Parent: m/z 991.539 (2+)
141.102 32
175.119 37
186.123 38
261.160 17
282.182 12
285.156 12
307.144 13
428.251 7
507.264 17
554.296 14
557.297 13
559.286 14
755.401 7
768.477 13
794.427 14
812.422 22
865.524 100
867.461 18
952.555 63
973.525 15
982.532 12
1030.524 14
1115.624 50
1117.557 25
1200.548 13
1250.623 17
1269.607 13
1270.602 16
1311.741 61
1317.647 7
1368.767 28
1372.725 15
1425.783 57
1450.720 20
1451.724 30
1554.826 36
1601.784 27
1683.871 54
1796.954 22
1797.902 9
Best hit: (+57.02)-KLEEGGPVYSPPAQVVVR 0.65; else K(+57.02)LEEGGPVYSPPAQVVVR 0.25
From protein: Mitochondrial proton/calcium exchanger protein (Letm1, Q9Z2I0)
Taxon: Mus musculus
Measured neutral mass: 1981.063 Da
Assigned peaks (best match): y8 (865.524); y9 (952.555); y12 (1311.741); y14 (1425.783); y16 (1683.871); y10 (1115.624); b1 (186.123); y1 (175.119); y15 (1554.826); y13 (1368.767); b10 (1117.557); y17 (1796.954); b8 (867.461); b10++ (559.286); b9 (1030.524); y7 (768.477); b4 (557.297); precursor-H2O++ (982.532); b2-NH3 (282.182); b3 (428.251)

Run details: The sample was obtained from Mus musculus. Conditions of this sample: genotype: wild type. Digestion: trypsin. Spectra were acquired by HCD fragmentation; the instrument was Q Exactive Plus.